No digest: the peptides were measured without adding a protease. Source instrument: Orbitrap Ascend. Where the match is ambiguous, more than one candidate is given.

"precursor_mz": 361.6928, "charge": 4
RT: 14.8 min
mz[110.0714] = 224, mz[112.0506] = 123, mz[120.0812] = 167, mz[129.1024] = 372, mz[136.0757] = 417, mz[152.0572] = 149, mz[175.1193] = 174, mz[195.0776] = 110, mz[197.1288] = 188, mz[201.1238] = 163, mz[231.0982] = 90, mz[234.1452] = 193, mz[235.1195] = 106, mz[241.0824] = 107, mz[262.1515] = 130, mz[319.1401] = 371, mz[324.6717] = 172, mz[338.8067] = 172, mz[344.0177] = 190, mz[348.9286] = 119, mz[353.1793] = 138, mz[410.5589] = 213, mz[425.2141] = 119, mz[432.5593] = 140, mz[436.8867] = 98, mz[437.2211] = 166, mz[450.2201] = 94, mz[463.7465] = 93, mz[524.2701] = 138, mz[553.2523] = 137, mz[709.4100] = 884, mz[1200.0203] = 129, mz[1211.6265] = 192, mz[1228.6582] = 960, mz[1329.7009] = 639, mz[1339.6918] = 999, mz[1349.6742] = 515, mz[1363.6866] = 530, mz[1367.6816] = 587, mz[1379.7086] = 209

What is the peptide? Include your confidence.
NTFRSEKRYSR (almost certain, 99%)

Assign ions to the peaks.
120.08	imm. F
136.08	imm. Y
175.12	y1
262.15	y2
425.21	y3
709.41	y5
1211.63	y9-NH3
1228.66	y9
1329.70	y10

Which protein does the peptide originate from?
Tubulin-folding cofactor B (TBCB, Q99426), residues 20 to 30.

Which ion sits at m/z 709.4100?
Peak at m/z 709.4100, assigned y5: the last 5 residues (KRYSR), charge 1+.